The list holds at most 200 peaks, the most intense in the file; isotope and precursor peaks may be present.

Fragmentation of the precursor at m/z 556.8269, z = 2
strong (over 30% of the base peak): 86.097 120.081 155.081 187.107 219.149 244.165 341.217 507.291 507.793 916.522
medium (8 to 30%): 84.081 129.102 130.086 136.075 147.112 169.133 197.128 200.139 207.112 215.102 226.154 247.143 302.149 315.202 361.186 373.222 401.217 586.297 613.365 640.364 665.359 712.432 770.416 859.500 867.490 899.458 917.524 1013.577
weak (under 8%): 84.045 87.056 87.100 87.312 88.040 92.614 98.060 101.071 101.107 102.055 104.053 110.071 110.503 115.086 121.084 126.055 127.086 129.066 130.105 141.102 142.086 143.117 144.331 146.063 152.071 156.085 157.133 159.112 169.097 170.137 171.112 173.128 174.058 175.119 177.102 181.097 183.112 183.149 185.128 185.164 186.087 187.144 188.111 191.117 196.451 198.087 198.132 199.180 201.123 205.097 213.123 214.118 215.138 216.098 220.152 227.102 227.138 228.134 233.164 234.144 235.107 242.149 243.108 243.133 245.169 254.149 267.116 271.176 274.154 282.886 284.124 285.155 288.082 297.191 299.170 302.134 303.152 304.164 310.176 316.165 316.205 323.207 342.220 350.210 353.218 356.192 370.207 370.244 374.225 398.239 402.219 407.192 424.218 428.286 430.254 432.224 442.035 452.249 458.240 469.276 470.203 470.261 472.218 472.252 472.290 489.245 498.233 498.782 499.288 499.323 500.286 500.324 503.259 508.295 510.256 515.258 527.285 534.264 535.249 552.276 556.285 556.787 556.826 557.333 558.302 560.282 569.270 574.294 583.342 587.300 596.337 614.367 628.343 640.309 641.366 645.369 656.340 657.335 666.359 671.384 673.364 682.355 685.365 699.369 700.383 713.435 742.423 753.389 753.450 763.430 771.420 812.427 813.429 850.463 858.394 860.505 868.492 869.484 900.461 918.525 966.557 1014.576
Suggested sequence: VPGFVNAIAPK
Estimated confidence: confident
Chemical formula: C53H85N13O13 | Theoretical neutral mass: 1111.6390 Da | Precursor error: +0.2 ppm | Share of listed intensity explained: 61% | Backbone bonds with an ion: 10 of 10 | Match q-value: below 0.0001 | From protein: Phosphatidylinositol transfer protein alpha isoform (PITPNA, A0A671Y4W1) | Position in protein: 73-83 | Order taken from the database: none
Peak labels:
| m/z | ion |
|---|---|
| 84.081 | imm K-NH3 |
| 86.097 | imm L/I |
| 87.056 | imm N |
| 87.100 | imm L/I isotope |
| 101.107 | imm K |
| 120.081 | imm F |
| 121.084 | imm F isotope |
| 127.086 | internal PG-CO |
| 129.102 | y1-H2O |
| 130.086 | y1-NH3 |
| 130.105 | y1-H2O isotope |
| 141.102 | internal AP-CO |
| 147.112 | y1 |
| 155.081 | internal PG |
| 156.085 | internal PG isotope |
| 157.133 | internal AI-CO |
| 169.097 | internal AP |
| 169.133 | a2 |
| 170.137 | a2 isotope |
| 177.102 | internal GF-CO |
| 185.128 | internal AI |
| 186.087 | internal NA |
| 197.128 | b2 |
| 198.132 | b2 isotope |
| 205.097 | internal GF |
| 214.118 | internal VN |
| 226.154 | a3 |
| 227.138 | y2-NH3 |
| 244.165 | y2 |
| 245.169 | y2 isotope |
| 254.149 | b3 |
| 285.155 | internal VNA |
| 297.191 | y3-H2O |
| 299.170 | internal NAI |
| 302.149 | internal PGF |
| 303.152 | internal PGF isotope |
| 304.164 | internal GFV |
| 315.202 | y3 |
| 316.205 | y3 isotope |
| 353.218 | internal AIAP |
| 370.207 | internal NAIA |
| 373.222 | a4 |
| 374.225 | a4 isotope |
| 398.239 | internal VNAI |
| 401.217 | b4 |
| 402.219 | b4 isotope |
| 428.286 | y4 |
| 430.254 | y8 2+ |
| 432.224 | internal FVNA |
| 472.290 | a5 |
| 498.782 | y10-NH3 2+ |
| 499.288 | y10-NH3 2+ isotope |
| 499.323 | y5 |
| 500.286 | b5 |
| 500.324 | y5 isotope |
| 507.291 | y10 2+ |
| 507.793 | y10 2+ isotope |
| 508.295 | y10 2+ 2nd isotope |
| 515.258 | internal PGFVN |
| 556.826 | prec 2+ |
| 586.297 | internal PGFVNA |
| 587.300 | internal PGFVNA isotope |
| 596.337 | y6-NH3 |
| 613.365 | y6 |
| 614.367 | y6 isotope |
| 685.365 | b7 |
| 712.432 | y7 |
| 713.435 | y7 isotope |
| 859.500 | y8 |
| 860.505 | y8 isotope |
| 869.484 | b9 |
| 916.522 | y9 |
| 917.524 | y9 isotope |
| 918.525 | y9 2nd isotope |
| 1013.577 | y10 |
| 1014.576 | y10 isotope |
Probably mixed in: FVNLGIEPPK (2+), giving b2 247.143, y3 341.217, b3 361.186, y4 470.261, y5 583.342, y6 640.364, y7 753.450, y8 867.490, y9 966.557

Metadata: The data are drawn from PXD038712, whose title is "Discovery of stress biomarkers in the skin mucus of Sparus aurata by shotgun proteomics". The sample derives from Sparus aurata. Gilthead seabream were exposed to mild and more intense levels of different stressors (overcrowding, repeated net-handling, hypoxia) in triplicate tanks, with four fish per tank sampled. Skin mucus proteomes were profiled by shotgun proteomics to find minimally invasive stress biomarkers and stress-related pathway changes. Sample details: material: skin mucus; treatment: repeated net-handling. Digestion of the proteins employed trypsin. Instrument for these spectra: Q Exactive.